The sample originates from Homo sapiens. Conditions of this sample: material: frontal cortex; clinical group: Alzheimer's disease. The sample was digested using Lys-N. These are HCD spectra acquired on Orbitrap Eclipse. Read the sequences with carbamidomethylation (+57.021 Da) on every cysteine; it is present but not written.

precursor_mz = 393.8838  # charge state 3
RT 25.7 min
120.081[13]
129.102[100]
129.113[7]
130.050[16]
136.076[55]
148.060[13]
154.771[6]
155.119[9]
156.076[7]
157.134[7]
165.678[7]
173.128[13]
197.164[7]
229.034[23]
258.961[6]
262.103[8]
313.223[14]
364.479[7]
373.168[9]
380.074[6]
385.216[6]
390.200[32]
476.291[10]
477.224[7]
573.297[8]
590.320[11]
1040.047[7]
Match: KALYNSIKNE
Estimated confidence: very high, 99%
PTMs: none | Calculated monoisotopic mass: 1178.6295 Da | Precursor error: +0.0 ppm | Cleavages seen: 6 of 9 | Taxon: Homo sapiens | Neutral mass: 1178.630 Da | Residues the ladder does not order: K1-L3, S6-I7
Peak identities: {"136.076": "Imm-Y", "390.200": "y3", "130.050": "y1-H2O", "313.223": "b3", "148.060": "y1", "590.320": "b5", "476.291": "b4", "373.168": "y3-NH3", "573.297": "b5-NH3", "262.103": "y2"}